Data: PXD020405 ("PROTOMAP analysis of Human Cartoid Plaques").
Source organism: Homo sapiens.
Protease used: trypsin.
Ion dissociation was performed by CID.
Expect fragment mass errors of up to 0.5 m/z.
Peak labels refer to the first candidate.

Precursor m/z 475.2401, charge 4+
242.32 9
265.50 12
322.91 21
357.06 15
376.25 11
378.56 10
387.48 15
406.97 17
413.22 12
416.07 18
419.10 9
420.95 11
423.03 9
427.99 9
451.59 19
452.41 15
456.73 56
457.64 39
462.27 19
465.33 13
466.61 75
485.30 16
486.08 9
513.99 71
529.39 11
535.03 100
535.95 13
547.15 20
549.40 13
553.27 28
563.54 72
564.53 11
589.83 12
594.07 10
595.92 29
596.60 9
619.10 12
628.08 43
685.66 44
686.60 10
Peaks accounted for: 462.27 y4 | 549.40 y5 | 420.95 y7 2+ | 485.30 y8 2+ | 535.03 y9 2+ | 628.08 y10 2+ | 685.66 y11 2+ | 242.32 b2 | 529.39 b5 | 322.91 b6 2+ | 465.33 b8 2+ | 594.07 b10 2+
Peptide call: LKGTEDE[Carbamidomethyl]VEKYSESVK, 45% or LKGTED[Carbamidomethyl]EVEKYSESVK, 15% or LKGTEDEVE[Carbamidomethyl]KYSESVK, 10% or something else, 30%
The doubt is over which residue is modified.